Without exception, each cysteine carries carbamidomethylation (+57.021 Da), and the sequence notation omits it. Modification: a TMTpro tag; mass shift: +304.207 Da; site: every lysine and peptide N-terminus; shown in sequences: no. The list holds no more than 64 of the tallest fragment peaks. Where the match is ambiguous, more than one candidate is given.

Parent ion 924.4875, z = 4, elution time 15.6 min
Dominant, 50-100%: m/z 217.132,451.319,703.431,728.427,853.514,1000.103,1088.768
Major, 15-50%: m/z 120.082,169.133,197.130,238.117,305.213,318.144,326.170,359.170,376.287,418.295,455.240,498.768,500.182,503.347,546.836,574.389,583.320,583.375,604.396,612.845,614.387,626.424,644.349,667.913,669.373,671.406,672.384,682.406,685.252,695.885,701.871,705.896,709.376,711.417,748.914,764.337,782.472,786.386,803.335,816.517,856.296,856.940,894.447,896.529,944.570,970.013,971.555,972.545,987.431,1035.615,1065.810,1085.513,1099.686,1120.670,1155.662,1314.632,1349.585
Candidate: VVAELQAGTCFINNYNVSPVELPFGGYK
Match confidence: 90%
Other contenders: nothing close
Modifications: only the fixed ones | Calculated mass: 3693.9362 Da | Precursor error: -4.1 ppm | Explained intensity: 29% | Cleavages seen: 11 of 27 | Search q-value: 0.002 | Protein: 4-trimethylaminobutyraldehyde dehydrogenase (ALDH9A1, P49189) | Location: 434-461 | Species: Homo sapiens | Observed mass: 3693.921 Da | Order not fixed by the main ion series: V1-V2, A7-S18, P19-L22, P23-F24
Labelled peaks: y_1 at 451.319 | b_4 at 703.431 | y_4 at 728.427 | b_5 at 816.517 | y_6 at 972.545 | internal PVE at 326.170 | imm F at 120.082 | b_2 at 503.347 | y_2 at 614.387 | y_3 at 671.406 | intact tag at 305.213 | internal PFGG at 359.170 | b_6 at 944.570 | b_9-H2O at 1155.662 | y_10 2+ at 705.896 | a_1 at 376.287 | b_3 at 574.389

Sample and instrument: organism=Homo sapiens. The sample: run type: fraction series; material: spinal cord tissue; extract: high-pH reversed-phase peptide fraction; fraction: 23. The digestion used trypsin. These are HCD spectra acquired on Orbitrap Astral.